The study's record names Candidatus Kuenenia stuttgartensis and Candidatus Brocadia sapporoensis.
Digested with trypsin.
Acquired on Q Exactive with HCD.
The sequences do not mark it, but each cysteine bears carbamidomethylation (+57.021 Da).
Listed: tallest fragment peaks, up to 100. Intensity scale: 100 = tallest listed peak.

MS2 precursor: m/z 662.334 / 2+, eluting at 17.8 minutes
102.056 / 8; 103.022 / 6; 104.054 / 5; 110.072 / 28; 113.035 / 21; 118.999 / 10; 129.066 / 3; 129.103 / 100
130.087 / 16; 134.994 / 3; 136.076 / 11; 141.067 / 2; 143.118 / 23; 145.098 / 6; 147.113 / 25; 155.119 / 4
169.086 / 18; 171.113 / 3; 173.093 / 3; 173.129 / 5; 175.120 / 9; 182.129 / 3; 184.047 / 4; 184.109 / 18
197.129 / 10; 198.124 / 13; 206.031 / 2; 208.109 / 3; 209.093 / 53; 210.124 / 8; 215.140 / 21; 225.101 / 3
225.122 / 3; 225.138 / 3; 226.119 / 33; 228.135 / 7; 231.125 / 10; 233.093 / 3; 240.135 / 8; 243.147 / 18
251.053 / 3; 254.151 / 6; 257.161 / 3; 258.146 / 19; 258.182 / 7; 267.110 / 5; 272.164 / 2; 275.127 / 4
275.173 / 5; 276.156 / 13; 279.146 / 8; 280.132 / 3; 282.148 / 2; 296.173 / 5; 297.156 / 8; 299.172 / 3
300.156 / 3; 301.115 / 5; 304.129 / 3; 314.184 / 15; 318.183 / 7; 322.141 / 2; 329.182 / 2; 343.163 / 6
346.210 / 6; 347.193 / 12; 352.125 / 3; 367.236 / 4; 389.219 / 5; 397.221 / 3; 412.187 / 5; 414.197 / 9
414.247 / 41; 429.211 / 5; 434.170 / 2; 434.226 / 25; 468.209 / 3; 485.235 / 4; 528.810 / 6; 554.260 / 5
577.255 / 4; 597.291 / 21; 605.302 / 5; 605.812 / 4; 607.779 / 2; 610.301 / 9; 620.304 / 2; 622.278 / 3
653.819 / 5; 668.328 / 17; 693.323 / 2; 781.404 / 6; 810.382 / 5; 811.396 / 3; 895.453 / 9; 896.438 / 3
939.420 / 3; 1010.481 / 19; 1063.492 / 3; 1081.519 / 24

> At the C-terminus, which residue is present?
K, that is, lysine.

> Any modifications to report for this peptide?
No modifications to list.

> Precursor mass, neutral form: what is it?
Neutral mass = 2 × (m/z − 1.00728) = 1322.653 Da.

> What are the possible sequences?
NKADNLAYSAEK (confidence 0.99)

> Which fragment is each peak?
147.113: y1+ +K | 276.156: y2+ +E | 347.193: y3+ +A | 434.226: y4+ +S | 597.291: y5+ +Y | 668.328: y6+ +A | 895.453: y8+ +NL | 1010.481: y9+ +D | 1081.519: y10+ +A | 243.147: b2+ +NK | 314.184: b3+ +A | 429.211: b4+ +D | 129.103: y1-H2O+ | 130.087: y1-NH3+ | 258.146: y2-H2O+ | 329.182: y3-H2O+ | 225.138: b2-H2O+ | 226.119: b2-NH3+ | 296.173: b3-H2O+ | 297.156: b3-NH3+ | 412.187: b4-NH3+ | 653.819: precursor-NH3++ | 299.172: int NLA | 301.115: int ADN | 304.129: int AYS-H2O | 322.141: int AYS | 343.163: int DNL | 414.197: int ADNL | 102.056: immonium E | 136.076: immonium Y

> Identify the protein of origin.
Chaperone protein DnaK (hsp70, Q1Q6N6, Kuenenia stuttgartiensis), residues 513 to 524; number of other genes with the same peptide: 1.

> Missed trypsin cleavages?
1 missed: after K2.